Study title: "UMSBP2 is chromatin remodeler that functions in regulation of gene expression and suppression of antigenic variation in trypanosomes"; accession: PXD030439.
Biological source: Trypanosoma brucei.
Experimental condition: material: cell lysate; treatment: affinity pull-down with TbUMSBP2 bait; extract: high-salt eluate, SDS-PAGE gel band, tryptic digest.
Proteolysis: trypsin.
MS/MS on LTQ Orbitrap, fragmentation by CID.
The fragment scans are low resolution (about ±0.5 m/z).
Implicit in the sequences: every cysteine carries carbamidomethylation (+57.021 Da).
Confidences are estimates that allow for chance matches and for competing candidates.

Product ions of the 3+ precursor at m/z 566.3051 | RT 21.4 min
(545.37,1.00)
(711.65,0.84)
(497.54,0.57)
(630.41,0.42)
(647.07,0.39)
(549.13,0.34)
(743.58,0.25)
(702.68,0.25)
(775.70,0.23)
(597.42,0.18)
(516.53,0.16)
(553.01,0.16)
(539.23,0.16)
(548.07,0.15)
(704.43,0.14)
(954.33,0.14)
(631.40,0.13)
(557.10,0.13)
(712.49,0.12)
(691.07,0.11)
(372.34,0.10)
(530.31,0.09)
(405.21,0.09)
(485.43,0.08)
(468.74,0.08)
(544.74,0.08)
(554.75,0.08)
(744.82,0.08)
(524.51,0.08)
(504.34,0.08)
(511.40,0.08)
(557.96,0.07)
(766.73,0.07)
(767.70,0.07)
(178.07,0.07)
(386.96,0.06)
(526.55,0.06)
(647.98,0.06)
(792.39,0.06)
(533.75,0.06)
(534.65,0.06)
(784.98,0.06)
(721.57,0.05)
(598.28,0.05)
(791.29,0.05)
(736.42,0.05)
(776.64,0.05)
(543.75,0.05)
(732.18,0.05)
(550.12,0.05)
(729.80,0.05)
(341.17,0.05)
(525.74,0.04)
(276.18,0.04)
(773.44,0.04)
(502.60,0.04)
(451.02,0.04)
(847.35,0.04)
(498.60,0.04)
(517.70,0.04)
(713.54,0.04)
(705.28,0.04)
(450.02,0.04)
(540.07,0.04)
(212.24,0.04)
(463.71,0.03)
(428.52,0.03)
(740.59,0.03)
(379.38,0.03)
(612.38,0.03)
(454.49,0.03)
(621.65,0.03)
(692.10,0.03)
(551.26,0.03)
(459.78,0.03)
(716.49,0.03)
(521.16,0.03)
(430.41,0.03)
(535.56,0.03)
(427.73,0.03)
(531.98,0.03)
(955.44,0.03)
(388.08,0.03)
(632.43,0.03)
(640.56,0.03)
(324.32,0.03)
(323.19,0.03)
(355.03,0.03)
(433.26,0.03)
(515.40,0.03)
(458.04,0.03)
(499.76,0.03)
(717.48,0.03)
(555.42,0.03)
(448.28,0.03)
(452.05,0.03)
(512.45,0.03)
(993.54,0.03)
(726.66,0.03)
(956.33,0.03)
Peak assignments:
m/z 630.41: y6
m/z 743.58: y7 +L
m/z 372.34: y7++
m/z 993.54: y9 +SY
m/z 497.54: y9++
m/z 597.42: y11++ +AE
m/z 647.07: y12++ +V
m/z 711.65: y13++ +E
m/z 775.70: y14++ +K
m/z 276.18: b2 +M(+15.99)K
m/z 405.21: b3 +E
m/z 504.34: b4 +V
m/z 704.43: b6 +AE
m/z 791.29: b7 +S
m/z 954.33: b8 +Y
m/z 691.07: b12++
m/z 553.01: y10-H2O++
m/z 468.74: b8-H2O++ or y13-H2O+++
m/z 631.40: y6 isotope
m/z 705.28: b6 isotope
m/z 955.44: b8 isotope
Assignment: M(+15.99)KEVAESYLGKQVAK, probability 0.99
Modifications: oxidation on M1; Formula: C74H125N19O24S; Precursor mass error: +4.1 ppm; Bonds covered: 9 of 14; Source protein: Heat shock 70 kDa protein 4 (P11145); Position in protein: 128-142; Species: Trypanosoma brucei